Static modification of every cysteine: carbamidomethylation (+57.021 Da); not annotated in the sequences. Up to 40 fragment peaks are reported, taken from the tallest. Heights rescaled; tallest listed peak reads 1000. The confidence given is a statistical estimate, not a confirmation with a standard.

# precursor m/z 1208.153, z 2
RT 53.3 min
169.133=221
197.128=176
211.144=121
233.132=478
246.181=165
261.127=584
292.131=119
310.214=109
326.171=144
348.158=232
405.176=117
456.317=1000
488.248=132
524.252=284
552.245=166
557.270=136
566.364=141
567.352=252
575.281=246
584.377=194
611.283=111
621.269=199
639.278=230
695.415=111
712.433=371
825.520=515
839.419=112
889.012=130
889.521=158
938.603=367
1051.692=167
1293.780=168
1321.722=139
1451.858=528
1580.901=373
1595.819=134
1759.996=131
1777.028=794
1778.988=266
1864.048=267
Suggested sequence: M(ox)LSGFSPVEGTNQLLLQQPLVK
Confidence: 0.99
PTMs: oxidation on M1
Bond coverage: 15 of 21
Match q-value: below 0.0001
Species: Bos taurus
Neutral mass: 2414.291 Da
Residues the ladder does not order: M1-L2, P7-V8, G10-T11, N12-Q13, P19-L20, V21-K22
Ions assigned: 456.32 -> y(4) | 1777.03 -> y(16) | 261.13 -> b(2) | 1451.86 -> y(13) | 825.52 -> y(7) | 233.13 -> a(2) | 1580.90 -> y(14) | 712.43 -> y(6) | 938.60 -> y(8) | 524.25 -> a(5) | 1864.05 -> y(17) | 567.35 -> y(5)-NH3 | 575.28 -> b(6)-CH4SO | 348.16 -> b(3) | 639.28 -> b(6) | 621.27 -> b(6)-H2O | 584.38 -> y(5) | 197.13 -> b(2)-CH4SO | 1293.78 -> y(11) | 1051.69 -> y(9) | 552.25 -> b(5) | 246.18 -> y(2) | 889.52 -> y(16) 2+ isotope | 326.17 -> int(PVE) | 488.25 -> b(5)-CH4SO | 1760.00 -> y(16)-NH3 | 889.01 -> y(16) 2+ | 211.14 -> int(PL) | 292.13 -> int(SGF) | 405.18 -> b(4) | 695.42 -> y(6)-NH3 | 611.28 -> a(6) | 310.21 -> int(PLV)

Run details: Organism(s): Bos taurus. Recorded for this sample: strain: Holstein; material: rumen epithelium. Protease used: trypsin. Fragmentation by HCD; spectra measured on Q Exactive HF.